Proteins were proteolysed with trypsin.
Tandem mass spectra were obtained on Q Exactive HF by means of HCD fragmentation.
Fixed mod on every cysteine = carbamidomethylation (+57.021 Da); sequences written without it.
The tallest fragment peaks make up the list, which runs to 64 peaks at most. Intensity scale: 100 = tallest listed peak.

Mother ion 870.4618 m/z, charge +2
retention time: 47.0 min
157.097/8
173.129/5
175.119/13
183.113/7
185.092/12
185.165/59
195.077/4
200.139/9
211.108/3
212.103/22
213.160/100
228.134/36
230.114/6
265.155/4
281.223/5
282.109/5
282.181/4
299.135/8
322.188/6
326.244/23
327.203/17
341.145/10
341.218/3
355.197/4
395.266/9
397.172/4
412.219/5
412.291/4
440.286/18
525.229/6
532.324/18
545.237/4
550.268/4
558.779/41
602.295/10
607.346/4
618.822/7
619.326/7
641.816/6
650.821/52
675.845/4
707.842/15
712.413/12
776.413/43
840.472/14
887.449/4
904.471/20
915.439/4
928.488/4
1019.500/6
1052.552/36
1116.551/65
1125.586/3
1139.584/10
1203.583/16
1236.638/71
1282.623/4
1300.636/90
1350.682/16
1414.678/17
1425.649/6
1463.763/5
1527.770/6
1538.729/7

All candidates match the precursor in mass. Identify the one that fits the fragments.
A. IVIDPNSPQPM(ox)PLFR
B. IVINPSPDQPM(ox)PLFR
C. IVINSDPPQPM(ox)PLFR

B

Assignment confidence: 99%
Assigned peaks: 157.097 = internal PS-CO; 175.119 = y1; 185.092 = internal PS; 185.165 = a2; 200.139 = internal IN-CO; 212.103 = internal NP; 213.160 = b2; 228.134 = internal IN; 299.135 = internal NPS; 322.188 = y2; 326.244 = b3; 327.203 = internal VIN; 341.145 = internal PDQ; 397.172 = internal PSPD; 412.219 = internal INPS; 412.291 = a4; 440.286 = b4; 525.229 = internal PSPDQ; 532.324 = y4; 550.268 = y9-NH3++; 558.779 = y9++; 602.295 = y10++; 607.346 = b6-NH3; 618.822 = y11-CH4SO++; 619.326 = y11-CH4SO++ 13C; 641.816 = y11-H2O++; 650.821 = y11++; 675.845 = y12-CH4SO++; 707.842 = y12++; 712.413 = y6-CH4SO; 776.413 = y6; 840.472 = y7-CH4SO; 887.449 = y7-NH3; 904.471 = y7; 1019.500 = y8; 1052.552 = y9-CH4SO; 1116.551 = y9; 1139.584 = y10-CH4SO; 1203.583 = y10; 1236.638 = y11-CH4SO; 1282.623 = y11-H2O; 1300.636 = y11; 1350.682 = y12-CH4SO; 1414.678 = y12; 1463.763 = y13-CH4SO; 1527.770 = y13